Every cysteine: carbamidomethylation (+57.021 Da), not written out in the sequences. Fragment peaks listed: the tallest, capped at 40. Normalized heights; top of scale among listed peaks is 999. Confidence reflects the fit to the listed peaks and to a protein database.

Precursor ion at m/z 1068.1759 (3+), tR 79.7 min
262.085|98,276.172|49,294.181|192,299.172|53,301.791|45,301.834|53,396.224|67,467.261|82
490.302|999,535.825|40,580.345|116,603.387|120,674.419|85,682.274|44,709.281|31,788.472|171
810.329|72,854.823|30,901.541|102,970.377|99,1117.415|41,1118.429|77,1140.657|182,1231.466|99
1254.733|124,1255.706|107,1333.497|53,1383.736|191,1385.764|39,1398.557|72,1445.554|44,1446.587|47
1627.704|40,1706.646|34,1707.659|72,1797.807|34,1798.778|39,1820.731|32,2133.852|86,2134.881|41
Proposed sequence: TCPWHGACFNTTTGDIENAPALNALPVFK
Reliability: high, 99%
Modifications: only the fixed ones; Intensity explained: 77%; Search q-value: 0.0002; Protein's organism: Sordaria macrospora; Precursor neutral mass: 3201.506 Da; Termini: one end was not made by the enzyme
Explained peaks:
- 294.181: y2
- 490.302: y4
- 603.387: y5
- 674.419: y6
- 788.472: y7
- 901.541: y8
- 1140.657: y11
- 1254.733: y12
- 1383.736: y13
- 262.085: b2
- 682.274: b5
- 810.329: b7
- 970.377: b8
- 1117.415: b9
- 1231.466: b10
- 1706.646: b15
- 2133.852: b19
- 299.172: int. ALN
- 396.224: int. PALN
- 467.261: int. PALNA
- 580.345: int. PALNAL
- 709.281: int. PWHGAC

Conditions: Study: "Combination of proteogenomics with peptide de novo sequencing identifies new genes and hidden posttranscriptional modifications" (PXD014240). The sample under study is from Sordaria macrospora. The sample: strain: R19027 (wild type); genotype: wild type; genome: PRJNA391581; material: mycelium; time: 7 days; medium: BMM liquid medium; method: trypsin digestion, pH 8. The proteins were cleaved with trypsin.